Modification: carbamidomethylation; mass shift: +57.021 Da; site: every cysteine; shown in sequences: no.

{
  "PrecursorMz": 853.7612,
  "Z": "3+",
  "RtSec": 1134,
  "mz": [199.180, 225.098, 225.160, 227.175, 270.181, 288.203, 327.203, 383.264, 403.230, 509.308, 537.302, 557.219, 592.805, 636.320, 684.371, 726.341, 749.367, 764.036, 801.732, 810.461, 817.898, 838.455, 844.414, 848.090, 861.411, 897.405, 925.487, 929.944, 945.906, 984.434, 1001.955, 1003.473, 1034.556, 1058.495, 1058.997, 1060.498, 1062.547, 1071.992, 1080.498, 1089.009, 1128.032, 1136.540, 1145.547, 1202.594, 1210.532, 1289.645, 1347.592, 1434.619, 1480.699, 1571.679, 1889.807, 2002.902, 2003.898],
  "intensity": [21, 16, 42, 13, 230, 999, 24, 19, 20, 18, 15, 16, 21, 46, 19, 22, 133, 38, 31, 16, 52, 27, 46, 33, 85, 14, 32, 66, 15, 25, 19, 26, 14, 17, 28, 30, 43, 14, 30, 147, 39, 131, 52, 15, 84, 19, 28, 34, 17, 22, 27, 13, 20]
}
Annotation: 288.203 [y2 +IR], 403.230 [y3 +D], 844.414 [y7], 592.805 [y10++ +PSR], 636.320 [y11++ +S], 749.367 [y13++ +PE], 817.898 [y14++ +H], 861.411 [y15++ +S], 929.944 [y16++ +H], 1003.473 [y17++ +F], 1060.498 [y18++ +N], 1089.009 [y19++ +G], 1145.547 [y20++ +L], 764.036 [y20+++], 801.732 [y21+++ +L], 270.181 [b3 +GVL], 383.264 [b4 +L], 838.455 [b8], 925.487 [b9 +S], 1062.547 [b10 +H], 1136.540 [b21++], 1480.699 [y13-NH3], 1080.498 [y19-NH3++], 537.302 [b6-NH3], 684.371 [b7-NH3], 1128.032 [b21-NH3++], 810.461 [a8], 1034.556 [a10], 848.090 [p-NH3+++], 199.180 [internal LL-CO], 225.098 [internal HS], 227.175 [internal LL], 557.219 [internal PSQED]
Top hit: GVLLGNFHSHPESPSRPSQEDIR (0.99)
Elemental formula: C110H171N35O36
Monoisotopic mass: 2558.2626 Da
Precursor mass error: -0.3 ppm
Bond coverage: 14 of 22
Protein: CysO-cysteine peptidase (mec, C7G5L7)
Residues: 74-96
Organism: Roseburia intestinalis
Measured neutral mass: 2558.262 Da
Order taken from the database: G1-V2, P11-E12, P14-R16, P17-E20, I22-R23

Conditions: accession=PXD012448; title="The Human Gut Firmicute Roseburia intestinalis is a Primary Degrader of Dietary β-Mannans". The biological source of the sample is Roseburia intestinalis L1-82. Sample conditions: strain: L1-82; genome: PRJNA30005; medium: YCFA with 0.5% glucose; time: mid-exponential phase. Digestion was done with trypsin. Tandem mass spectra were obtained on Q Exactive by means of HCD fragmentation.